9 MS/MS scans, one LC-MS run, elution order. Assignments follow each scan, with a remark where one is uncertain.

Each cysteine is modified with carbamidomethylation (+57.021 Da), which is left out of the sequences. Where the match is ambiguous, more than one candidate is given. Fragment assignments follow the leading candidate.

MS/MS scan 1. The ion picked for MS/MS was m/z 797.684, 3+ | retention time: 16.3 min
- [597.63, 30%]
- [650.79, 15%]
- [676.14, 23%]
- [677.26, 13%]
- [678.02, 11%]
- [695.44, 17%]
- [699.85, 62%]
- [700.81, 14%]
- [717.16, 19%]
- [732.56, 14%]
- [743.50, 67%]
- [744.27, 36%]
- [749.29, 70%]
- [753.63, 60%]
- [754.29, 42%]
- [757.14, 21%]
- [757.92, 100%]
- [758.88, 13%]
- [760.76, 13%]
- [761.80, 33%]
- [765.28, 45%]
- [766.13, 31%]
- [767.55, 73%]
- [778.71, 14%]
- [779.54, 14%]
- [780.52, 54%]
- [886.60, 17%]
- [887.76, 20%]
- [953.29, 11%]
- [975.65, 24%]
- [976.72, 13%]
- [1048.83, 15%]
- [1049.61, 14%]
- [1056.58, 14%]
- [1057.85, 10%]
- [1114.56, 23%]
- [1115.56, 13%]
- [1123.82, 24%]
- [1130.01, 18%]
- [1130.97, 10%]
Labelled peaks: nothing assigned
Sequences that fit: no confident match
Neutral mass: 2390.030 Da

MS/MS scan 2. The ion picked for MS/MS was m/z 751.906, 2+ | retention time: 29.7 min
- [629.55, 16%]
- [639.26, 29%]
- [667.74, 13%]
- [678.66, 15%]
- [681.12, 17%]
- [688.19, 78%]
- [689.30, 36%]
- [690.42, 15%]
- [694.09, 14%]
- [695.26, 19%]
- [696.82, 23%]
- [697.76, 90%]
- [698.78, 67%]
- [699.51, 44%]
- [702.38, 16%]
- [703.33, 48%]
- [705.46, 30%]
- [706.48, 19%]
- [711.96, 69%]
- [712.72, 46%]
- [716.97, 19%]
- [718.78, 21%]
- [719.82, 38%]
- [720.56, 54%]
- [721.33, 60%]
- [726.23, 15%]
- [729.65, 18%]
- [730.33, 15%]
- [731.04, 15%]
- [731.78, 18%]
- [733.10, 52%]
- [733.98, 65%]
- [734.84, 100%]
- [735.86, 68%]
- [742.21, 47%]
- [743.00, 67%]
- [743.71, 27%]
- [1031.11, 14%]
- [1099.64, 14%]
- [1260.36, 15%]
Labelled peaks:
y12²⁺	688.19
y6	729.65
precursor-H2O²⁺	743.00
precursor-NH3²⁺	743.71
b10	1099.64
Sequences that fit:
- KDVESQSLLVEQK: speculative, 30%
- SLNLAAESSRRGNK: speculative, 5%
- something unlisted: fair, 65%
The evidence is split between these peptides.
Neutral mass: 1501.797 Da

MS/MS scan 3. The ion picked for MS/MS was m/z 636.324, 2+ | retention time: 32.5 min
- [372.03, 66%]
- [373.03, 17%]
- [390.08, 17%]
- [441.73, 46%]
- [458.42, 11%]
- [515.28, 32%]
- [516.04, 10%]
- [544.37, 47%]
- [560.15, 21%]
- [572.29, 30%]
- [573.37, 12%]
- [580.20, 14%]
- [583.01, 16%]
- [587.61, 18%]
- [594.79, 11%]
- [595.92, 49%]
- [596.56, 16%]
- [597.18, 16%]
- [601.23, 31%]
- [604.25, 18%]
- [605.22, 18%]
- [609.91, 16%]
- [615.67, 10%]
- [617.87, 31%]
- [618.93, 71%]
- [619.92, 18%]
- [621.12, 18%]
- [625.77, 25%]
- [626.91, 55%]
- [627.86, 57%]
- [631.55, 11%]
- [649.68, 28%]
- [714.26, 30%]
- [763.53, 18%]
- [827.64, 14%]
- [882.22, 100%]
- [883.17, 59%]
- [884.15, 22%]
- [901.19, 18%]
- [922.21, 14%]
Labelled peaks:
b3-H2O	372.03
b3-H2O isotope	373.03
b3	390.08
y9²⁺	441.73
y4	458.42
y10²⁺	515.28
b5	544.37
y5	572.29
y5 isotope	573.37
b6	601.23
precursor-H2O²⁺	626.91
y9	882.22
y9 isotope	883.17
b9	901.19
Sequences that fit:
- ELM(ox)PGGVNSPVR: fair, 80%
- something unlisted: speculative, 20%
Neutral mass: 1270.633 Da

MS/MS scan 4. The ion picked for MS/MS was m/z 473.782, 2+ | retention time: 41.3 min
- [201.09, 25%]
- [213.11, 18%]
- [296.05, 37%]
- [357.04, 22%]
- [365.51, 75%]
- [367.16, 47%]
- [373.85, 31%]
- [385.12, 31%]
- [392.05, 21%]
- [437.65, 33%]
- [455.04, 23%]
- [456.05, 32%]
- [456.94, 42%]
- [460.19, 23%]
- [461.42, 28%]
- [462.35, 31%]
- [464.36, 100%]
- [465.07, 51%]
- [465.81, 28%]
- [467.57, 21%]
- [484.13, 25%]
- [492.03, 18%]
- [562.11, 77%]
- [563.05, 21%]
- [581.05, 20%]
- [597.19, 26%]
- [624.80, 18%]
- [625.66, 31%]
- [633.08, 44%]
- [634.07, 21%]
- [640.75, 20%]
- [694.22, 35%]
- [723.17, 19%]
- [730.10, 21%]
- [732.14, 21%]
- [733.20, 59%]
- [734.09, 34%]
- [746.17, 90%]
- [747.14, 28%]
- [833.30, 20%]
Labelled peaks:
b2	201.09
b3-H2O	296.05
a4	357.04
y8²⁺	373.85
b4	385.12
y4	392.05
precursor-H2O²⁺	464.36
y6	562.11
y6 isotope	563.05
y7	633.08
y7 isotope	634.07
y8	746.17
y8 isotope	747.14
y9	833.30
Sequences that fit:
- ISLAGLSSAK: fair, 80%
- something unlisted: speculative, 20%
Neutral mass: 945.549 Da

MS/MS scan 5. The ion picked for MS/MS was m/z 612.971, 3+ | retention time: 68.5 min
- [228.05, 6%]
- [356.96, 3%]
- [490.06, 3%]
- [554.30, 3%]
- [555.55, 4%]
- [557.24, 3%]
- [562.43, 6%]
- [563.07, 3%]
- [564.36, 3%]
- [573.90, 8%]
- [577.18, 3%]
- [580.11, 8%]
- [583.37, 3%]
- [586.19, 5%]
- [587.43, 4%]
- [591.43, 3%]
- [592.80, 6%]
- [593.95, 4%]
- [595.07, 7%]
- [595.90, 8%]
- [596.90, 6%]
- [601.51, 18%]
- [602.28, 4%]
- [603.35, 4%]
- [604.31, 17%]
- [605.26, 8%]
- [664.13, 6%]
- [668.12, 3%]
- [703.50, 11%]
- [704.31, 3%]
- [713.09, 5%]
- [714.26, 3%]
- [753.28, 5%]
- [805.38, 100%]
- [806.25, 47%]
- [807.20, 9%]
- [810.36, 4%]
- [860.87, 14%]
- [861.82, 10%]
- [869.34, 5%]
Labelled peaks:
b2	228.05
b10²⁺	595.90
y11²⁺	703.50
y13²⁺	805.38
y6	810.36
y14-NH3²⁺ or y14-H2O²⁺	860.87
y14²⁺	869.34
Sequences that fit:
- VQGFAVFDYYHLYSK: good, 85%
- something unlisted: speculative, 15%
Bonds covered: 5 of 14 | Neutral mass: 1835.891 Da

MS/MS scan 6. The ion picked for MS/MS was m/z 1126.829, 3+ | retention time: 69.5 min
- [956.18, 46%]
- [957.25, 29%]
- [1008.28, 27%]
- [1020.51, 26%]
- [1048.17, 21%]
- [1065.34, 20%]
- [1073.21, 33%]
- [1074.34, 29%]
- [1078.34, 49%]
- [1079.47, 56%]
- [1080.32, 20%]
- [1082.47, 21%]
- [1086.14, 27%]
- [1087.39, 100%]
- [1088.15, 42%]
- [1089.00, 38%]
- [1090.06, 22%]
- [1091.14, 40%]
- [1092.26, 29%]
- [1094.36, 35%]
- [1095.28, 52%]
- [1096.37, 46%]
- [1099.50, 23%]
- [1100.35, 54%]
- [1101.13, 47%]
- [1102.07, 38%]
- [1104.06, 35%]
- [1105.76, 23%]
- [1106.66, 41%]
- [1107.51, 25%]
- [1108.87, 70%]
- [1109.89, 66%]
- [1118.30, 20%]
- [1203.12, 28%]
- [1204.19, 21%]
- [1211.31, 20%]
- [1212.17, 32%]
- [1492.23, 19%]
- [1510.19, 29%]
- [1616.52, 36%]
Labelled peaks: nothing assigned
Sequences that fit: not identified
Neutral mass: 3377.465 Da

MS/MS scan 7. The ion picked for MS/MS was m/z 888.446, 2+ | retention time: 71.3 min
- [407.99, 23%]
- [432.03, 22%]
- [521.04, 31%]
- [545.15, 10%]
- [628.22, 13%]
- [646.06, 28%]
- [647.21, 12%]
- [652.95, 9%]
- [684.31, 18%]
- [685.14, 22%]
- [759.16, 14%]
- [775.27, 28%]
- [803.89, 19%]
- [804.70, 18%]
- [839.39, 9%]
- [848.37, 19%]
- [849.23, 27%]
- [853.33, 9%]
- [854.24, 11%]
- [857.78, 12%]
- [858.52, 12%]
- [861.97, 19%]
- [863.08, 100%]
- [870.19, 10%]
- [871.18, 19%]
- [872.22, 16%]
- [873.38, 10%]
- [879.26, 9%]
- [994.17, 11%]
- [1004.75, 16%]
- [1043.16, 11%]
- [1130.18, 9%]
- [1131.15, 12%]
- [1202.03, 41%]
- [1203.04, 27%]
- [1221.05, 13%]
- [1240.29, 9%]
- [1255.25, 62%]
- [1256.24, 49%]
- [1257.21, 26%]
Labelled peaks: nothing assigned
Sequences that fit: unassigned
Neutral mass: 1774.877 Da

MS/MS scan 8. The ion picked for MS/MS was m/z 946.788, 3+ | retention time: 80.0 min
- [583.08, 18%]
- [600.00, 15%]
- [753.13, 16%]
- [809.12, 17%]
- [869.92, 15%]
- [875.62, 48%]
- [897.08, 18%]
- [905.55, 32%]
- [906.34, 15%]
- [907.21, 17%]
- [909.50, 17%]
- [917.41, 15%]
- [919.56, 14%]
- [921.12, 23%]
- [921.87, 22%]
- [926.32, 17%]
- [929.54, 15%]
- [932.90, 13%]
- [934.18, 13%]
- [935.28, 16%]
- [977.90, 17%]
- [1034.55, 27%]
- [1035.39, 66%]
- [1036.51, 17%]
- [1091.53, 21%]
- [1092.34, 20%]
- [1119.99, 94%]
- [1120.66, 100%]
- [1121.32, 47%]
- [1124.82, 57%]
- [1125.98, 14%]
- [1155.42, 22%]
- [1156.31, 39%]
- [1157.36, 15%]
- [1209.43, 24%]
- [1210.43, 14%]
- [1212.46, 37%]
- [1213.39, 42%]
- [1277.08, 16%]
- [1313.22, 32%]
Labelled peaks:
b16²⁺	809.12
y25³⁺	875.62
y18²⁺	977.90
y19²⁺	1035.39
y20²⁺ or y10-H2O	1091.53
y21²⁺	1119.99
y22²⁺	1155.42
y23²⁺	1212.46
y24²⁺	1277.08
Sequences that fit:
- TLAENAGLDAM(ox)EIIASLYSEHSSGNTK: good, 90%
Bonds covered: 8 of 26 | Neutral mass: 2837.342 Da

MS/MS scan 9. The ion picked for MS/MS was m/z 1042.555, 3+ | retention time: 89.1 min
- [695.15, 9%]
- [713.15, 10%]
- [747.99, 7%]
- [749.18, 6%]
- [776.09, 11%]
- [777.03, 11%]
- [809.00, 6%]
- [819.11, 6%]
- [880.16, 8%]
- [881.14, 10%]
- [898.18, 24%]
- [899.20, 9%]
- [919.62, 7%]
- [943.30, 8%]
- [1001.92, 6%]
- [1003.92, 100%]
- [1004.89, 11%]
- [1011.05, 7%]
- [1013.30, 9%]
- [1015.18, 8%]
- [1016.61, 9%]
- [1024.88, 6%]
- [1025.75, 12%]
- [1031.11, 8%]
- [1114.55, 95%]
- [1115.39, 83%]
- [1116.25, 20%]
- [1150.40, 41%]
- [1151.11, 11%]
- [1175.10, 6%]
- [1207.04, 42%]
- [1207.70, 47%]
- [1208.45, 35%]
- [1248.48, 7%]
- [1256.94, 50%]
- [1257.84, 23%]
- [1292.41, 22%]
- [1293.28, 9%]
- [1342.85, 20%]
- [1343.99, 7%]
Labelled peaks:
b19²⁺	919.62
y17²⁺	943.30
y20²⁺	1114.55
y21²⁺	1150.40
y22²⁺	1207.04
y23²⁺	1256.94
y24²⁺	1292.41
y25²⁺	1342.85
Sequences that fit:
- GELAATAVNAPM(ox)VPAEVLSELKPFVELGEK: tentative, 60%
- something unlisted: tentative, 40%
Neutral mass: 3124.643 Da

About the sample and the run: Digestion was done with trypsin. Fragmentation was carried out by CID. Fragment tolerance: 0.5 m/z.